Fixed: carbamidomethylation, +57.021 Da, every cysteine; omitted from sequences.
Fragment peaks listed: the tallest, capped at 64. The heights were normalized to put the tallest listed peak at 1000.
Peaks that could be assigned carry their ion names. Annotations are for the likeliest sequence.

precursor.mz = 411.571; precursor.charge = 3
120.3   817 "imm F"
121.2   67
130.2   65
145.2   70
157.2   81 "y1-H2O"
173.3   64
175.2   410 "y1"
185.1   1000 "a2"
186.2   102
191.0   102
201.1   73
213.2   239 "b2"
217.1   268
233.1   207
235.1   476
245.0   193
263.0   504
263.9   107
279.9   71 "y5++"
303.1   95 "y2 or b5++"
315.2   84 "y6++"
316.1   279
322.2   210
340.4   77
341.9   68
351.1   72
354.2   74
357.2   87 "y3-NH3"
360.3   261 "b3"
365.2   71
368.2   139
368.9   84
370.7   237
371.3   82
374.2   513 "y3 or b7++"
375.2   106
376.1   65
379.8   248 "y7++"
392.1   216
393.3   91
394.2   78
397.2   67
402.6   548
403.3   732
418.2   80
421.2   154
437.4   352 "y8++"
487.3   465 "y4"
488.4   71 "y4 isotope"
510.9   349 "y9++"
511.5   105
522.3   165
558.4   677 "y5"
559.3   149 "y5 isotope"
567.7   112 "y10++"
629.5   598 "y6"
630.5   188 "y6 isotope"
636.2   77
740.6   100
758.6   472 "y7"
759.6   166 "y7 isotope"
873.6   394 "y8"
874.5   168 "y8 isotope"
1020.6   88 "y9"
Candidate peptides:
1. VLFDEAAIAKR: high
Mods: none | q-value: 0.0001 | Protein match: Hypoxanthine phosphoribosyltransferase (hpt, A0A2N9AQD2) | Species: Methylorubrum extorquens | Neutral mass: 1231.691 Da

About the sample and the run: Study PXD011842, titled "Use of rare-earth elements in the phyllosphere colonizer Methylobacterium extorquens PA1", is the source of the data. The sample material stems from Methylorubrum extorquens PA1. Conditions of this sample: strain: PA1; material: bacterial cells; setting: in planta (Arabidopsis thaliana phyllosphere). Digestion protease: trypsin. The mass spectrometer used was Orbitrap Fusion, with HCD as the fragmentation method. Expect fragment mass errors of up to 0.5 m/z.